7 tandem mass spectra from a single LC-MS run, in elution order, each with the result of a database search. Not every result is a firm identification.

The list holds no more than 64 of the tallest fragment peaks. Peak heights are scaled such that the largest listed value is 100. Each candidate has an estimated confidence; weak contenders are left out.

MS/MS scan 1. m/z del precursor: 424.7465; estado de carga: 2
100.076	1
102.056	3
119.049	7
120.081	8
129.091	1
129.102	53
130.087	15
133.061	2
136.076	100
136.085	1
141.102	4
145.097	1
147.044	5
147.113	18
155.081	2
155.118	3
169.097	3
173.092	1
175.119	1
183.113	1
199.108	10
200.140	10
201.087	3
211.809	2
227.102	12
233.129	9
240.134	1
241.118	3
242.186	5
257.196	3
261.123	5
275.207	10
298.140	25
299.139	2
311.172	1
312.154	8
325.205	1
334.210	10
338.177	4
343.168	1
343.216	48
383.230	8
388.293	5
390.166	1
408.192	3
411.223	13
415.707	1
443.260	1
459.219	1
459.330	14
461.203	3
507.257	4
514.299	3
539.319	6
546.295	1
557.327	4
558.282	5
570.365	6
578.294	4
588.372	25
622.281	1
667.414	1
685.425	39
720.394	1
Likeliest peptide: unidentified

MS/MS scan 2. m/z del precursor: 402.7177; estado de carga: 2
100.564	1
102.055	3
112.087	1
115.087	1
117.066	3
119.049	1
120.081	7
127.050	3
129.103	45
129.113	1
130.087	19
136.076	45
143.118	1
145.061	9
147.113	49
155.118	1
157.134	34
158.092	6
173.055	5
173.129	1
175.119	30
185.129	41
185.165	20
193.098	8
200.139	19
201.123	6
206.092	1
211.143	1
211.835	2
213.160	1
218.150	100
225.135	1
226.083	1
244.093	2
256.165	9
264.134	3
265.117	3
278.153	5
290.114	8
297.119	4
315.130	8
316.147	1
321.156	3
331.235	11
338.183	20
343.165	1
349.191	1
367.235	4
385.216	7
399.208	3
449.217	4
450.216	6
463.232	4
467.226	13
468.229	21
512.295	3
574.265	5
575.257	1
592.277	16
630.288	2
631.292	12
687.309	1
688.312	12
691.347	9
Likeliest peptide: LVENAMK - 0.95
Formula: C34H61N9O11S | Cleavages seen: 6 of 6 | Source protein: Glycogen synthase (glgA, Q18A79)
Annotated peaks: y1 at 147.113, y2 at 278.153, y3 at 349.191, y4 at 463.232, y5 at 592.277, y6 at 691.347, b2 at 213.160, y1-H2O at 129.103, y1-NH3 at 130.087, y5-H2O at 574.265, a2 at 185.165, imm(E) at 102.055

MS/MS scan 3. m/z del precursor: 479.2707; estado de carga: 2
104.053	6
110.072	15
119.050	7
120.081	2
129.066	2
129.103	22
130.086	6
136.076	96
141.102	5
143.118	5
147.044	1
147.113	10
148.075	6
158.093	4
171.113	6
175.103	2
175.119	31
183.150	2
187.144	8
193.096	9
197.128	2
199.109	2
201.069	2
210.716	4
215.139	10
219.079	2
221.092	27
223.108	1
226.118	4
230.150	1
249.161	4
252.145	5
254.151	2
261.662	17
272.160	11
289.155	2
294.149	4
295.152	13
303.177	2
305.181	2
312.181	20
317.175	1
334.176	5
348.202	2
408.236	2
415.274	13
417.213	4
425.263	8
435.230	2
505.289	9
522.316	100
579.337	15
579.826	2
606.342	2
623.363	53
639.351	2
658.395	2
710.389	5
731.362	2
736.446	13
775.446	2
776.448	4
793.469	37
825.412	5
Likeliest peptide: no reliable match

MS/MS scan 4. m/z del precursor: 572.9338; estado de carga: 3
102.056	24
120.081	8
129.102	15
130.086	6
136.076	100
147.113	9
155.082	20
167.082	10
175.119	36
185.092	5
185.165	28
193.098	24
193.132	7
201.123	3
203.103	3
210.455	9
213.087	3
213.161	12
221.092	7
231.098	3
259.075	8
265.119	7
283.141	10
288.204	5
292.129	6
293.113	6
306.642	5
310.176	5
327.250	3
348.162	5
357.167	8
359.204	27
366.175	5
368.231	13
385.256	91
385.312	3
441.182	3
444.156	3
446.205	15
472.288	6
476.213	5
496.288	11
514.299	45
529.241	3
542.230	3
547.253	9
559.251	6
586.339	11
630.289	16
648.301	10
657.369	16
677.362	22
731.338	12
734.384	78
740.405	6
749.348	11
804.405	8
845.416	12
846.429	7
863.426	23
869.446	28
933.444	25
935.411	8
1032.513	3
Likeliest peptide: not identified
Seems to contain ions of: IVEM[Oxidation]ANIPSR (2+, m/z 573.30): y1 at 175.119, b2 at 213.161, y3 at 359.204, y4 at 472.288, y6 at 657.369, y7 at 804.405, y8 at 933.444, y9 at 1032.513

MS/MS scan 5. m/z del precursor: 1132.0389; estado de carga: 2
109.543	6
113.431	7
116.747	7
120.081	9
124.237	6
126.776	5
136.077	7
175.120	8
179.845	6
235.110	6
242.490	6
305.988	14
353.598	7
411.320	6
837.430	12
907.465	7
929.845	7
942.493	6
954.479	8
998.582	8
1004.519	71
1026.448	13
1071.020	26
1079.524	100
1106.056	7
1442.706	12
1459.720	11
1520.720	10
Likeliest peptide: not identified

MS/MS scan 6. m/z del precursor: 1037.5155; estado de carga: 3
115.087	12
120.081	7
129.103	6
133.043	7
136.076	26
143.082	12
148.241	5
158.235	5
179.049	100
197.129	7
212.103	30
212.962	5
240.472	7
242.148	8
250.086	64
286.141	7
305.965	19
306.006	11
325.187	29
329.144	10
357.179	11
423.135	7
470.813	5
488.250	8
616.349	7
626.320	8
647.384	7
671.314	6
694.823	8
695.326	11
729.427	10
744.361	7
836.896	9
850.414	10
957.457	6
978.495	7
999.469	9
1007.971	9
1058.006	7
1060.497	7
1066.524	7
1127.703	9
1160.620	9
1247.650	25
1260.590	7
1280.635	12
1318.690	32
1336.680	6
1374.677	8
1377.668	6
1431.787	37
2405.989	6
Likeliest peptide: none found

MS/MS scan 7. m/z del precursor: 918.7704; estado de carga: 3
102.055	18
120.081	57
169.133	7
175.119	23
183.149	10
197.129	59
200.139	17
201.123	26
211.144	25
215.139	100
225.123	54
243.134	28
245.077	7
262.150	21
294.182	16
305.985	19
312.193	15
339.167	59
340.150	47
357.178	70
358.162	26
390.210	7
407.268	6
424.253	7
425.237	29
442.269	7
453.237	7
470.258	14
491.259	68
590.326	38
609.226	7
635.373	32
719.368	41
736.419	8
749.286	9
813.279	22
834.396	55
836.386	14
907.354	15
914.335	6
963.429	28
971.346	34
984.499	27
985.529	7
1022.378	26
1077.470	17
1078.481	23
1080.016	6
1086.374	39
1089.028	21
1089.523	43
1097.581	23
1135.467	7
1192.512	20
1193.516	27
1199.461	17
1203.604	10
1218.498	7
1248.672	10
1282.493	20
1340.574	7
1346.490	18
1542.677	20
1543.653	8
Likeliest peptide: ELNIPTIVSLNTIM[Oxidation]IDGTGM[Oxidation]C[Carbamidomethyl]GGC[Carbamidomethyl]R - 0.90
Formula: C112H192N32O40S4 | Cleavages seen: 11 of 24 | Source protein: Ferredoxin--NADP(+) reductase subunit alpha (CD630_15360, Q18C55)
Annotated peaks: y1 at 175.119, y5 at 609.226, y7 at 813.279, y8 at 914.335, y9 at 971.346, y10 at 1086.374, y11 at 1199.461, y12 at 1346.490, b2 at 243.134, b3 at 357.178, b4 at 470.258, y7-CH4SO at 749.286, y9-CH4SO at 907.354, y10-CH4SO at 1022.378, y11-CH4SO at 1135.467, y12-CH4SO at 1282.493, b2-H2O at 225.123, b3-H2O at 339.167, b3-NH3 at 340.150, b4-NH3 at 453.237, a1 at 102.055, a2 at 215.139, int(IPT-H2O) at 294.182, int(IPT) at 312.193

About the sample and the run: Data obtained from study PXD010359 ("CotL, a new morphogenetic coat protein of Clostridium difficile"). Sample organism: Clostridioides difficile 630. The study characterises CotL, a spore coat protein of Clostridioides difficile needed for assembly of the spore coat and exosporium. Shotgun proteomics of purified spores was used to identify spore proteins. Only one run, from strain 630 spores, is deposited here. Conditions of this sample: strain: 630; material: spores; extract: total spore proteins, urea 8 M. Enzyme used for proteolysis: trypsin. The instrument was Q Exactive HF, and the fragmentation method was HCD.